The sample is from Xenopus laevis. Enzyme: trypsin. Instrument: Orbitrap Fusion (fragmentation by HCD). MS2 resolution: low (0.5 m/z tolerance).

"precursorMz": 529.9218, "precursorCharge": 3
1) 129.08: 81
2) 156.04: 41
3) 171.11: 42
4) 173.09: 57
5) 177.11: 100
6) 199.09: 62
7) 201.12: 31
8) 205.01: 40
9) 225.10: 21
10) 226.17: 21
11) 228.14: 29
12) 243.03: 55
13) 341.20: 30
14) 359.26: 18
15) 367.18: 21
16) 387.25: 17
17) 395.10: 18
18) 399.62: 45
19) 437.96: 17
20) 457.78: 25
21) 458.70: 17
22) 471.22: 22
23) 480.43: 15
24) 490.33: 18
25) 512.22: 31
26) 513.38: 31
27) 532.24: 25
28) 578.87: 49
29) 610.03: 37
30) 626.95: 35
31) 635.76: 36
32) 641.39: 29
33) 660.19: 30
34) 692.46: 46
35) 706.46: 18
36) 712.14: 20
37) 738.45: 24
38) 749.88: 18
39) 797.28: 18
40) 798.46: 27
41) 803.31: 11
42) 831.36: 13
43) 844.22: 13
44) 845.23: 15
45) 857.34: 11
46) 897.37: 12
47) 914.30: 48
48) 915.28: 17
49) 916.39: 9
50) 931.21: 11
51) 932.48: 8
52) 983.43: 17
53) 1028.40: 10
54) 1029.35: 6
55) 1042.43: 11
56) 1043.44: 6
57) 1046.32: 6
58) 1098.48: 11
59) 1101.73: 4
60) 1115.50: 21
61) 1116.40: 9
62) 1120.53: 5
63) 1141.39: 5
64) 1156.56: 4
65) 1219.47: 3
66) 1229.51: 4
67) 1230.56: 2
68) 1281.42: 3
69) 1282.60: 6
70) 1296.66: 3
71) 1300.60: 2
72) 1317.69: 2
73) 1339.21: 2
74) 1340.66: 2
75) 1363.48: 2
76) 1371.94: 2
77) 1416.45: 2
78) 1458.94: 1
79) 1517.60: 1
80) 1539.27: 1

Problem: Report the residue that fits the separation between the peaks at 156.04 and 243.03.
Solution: The spacing comes out at 86.99. That corresponds to serine (S), residue mass 87.03.

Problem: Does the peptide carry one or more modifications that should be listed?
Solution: No modification to report.

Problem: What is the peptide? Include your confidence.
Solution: GFLNNQGETRLDSH
P(correct): 0.99
Competing matches: nothing close

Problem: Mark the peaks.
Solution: 156.04 y1, 177.11 a2, 205.01 b2, 225.10 y2-H2O, 243.03 y2, 457.78 y8 2+, 471.22 y4, 578.87 y10 2+, 635.76 y11 2+, 692.46 y12 2+, 857.34 y7, 897.37 y8-NH3, 914.30 y8, 915.28 y8 iso1, 1042.43 y9, 1043.44 y9 iso1, 1156.56 y10, 1230.56 b11